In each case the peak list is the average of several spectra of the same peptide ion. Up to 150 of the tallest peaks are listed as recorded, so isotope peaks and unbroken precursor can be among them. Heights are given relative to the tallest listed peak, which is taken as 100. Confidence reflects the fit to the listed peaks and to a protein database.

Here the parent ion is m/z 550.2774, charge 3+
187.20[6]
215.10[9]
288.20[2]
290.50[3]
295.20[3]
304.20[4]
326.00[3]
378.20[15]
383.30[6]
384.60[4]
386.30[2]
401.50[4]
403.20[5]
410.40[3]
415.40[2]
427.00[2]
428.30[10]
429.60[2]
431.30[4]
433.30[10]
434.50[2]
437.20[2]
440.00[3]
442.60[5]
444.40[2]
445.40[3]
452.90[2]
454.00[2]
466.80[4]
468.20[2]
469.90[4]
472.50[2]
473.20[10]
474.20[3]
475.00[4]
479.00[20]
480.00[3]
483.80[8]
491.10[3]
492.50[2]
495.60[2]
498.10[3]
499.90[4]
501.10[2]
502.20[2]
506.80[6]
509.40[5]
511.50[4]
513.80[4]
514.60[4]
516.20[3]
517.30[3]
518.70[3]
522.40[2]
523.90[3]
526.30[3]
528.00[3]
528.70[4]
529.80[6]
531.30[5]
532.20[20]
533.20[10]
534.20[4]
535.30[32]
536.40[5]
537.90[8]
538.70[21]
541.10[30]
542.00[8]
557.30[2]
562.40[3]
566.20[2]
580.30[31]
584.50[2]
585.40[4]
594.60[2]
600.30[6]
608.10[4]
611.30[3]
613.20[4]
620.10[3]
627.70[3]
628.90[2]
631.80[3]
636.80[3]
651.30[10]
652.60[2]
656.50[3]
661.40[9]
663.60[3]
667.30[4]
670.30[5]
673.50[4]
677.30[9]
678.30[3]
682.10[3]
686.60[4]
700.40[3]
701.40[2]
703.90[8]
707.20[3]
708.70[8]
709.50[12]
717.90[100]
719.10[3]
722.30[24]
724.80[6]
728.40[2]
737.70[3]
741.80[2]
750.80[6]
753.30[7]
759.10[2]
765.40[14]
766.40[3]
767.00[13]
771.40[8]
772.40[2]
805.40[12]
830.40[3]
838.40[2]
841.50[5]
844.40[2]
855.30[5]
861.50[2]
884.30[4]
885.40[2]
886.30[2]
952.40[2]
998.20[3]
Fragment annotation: 304.20 y(2) | 433.30 y(3) | 580.30 y(4) | 651.30 y(5) | 765.40 y(6) | 717.90 y(13) 2+ | 215.10 b(2) | 700.40 b(7) | 771.40 b(8) | 535.30 b(11) 2+ | 187.20 a(2) | 766.40 y(6) isotope | 772.40 b(8) isotope
Leading candidate: TLPVSDSALNAFEER
Confidence: 99%
PTMs: none
Share of listed intensity explained: 29%
Backbone bonds with an ion: 8 of 14

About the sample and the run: The sample under study is from Rattus norvegicus. Fragmentation was done with CID. Low-resolution MS/MS; allow 0.5 m/z on fragment masses.